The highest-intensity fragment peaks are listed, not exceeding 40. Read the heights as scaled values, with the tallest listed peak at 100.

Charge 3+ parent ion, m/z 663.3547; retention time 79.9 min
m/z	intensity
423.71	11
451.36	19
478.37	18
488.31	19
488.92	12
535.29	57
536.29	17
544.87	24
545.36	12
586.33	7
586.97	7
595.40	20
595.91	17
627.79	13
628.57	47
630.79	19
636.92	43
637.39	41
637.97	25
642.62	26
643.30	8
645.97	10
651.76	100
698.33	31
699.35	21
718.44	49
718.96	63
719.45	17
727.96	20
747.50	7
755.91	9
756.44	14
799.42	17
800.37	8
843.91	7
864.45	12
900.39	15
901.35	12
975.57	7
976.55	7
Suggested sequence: (tmtpro)-TVELVEITTYGDTSR (probable)
Modifications: a TMTpro tag on the N-terminus
Calculated monoisotopic mass: 1987.0434 Da
Share of listed intensity explained: 40%
Bonds covered: 8 of 14
Taxon: Streptomyces formicae
Stretches of unproven order: T1-L4, V5-E6, D12-T13, S14-R15
Explained peaks:
y4 478.37
y5 535.29
y6 698.33
y7 799.42
y8 900.39
b4 747.50
b6 975.57
b7²⁺ 544.87
b8²⁺ 595.40
b9²⁺ 645.97
b11²⁺ 755.91
b13²⁺ 864.45
b8-H2O²⁺ 586.33
b9-H2O²⁺ 636.92
b10-H2O²⁺ 718.44
y5+i 536.29
y7+i 800.37

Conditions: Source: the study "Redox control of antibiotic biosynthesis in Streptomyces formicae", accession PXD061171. Sampled organism(s): Streptomyces formicae. The sample: material: whole-cell biomass; medium: SFM agar; time: 5 days growth. enzyme=trypsin. Instrument = Orbitrap Eclipse; fragmentation = CID. Fragments were measured at unit resolution, so match them within 0.5 m/z.